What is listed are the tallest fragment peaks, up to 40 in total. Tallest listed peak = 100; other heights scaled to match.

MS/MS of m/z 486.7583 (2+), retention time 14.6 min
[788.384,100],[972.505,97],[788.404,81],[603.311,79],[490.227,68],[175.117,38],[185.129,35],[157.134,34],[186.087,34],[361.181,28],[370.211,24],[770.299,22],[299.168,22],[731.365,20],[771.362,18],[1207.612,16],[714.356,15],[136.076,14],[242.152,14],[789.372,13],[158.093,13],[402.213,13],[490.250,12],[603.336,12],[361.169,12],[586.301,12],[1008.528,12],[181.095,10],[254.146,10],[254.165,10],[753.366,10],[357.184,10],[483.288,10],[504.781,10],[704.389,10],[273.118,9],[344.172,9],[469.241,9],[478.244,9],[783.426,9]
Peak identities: 157.134 is a2 | 158.093 is y1-NH3 | 175.117 is y1 | 185.129 is b2 | 186.087 is internal-GQ | 242.152 is b3 | 273.118 is y2-NH3 | 357.184 is y6-H2O++ | 361.181 is y3 | 370.211 is b4 | 478.244 is parent-NH3++ | 483.288 is b5 | 490.227 is y4 | 603.311 is y5 | 731.365 is y6 | 771.362 is y7-NH3 | 788.384 is y7 | 972.505 is parent
Peptide: ALGQIEADR (confidence 0.99)
Matched intensity: 65%
Bond coverage: 6 of 8
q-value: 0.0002
Neutral mass: 971.502 Da
Residues whose order the peaks leave open: A1-L2, A7-D8

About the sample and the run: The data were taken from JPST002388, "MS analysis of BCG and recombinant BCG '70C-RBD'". Recorded for this sample: organism: Mycobacterium bovis BCG; medium: Sauton medium; extract: SDS-PAGE gel band, in-gel trypsin digest. Protease: trypsin. Note that the instrument was TripleTOF 5600.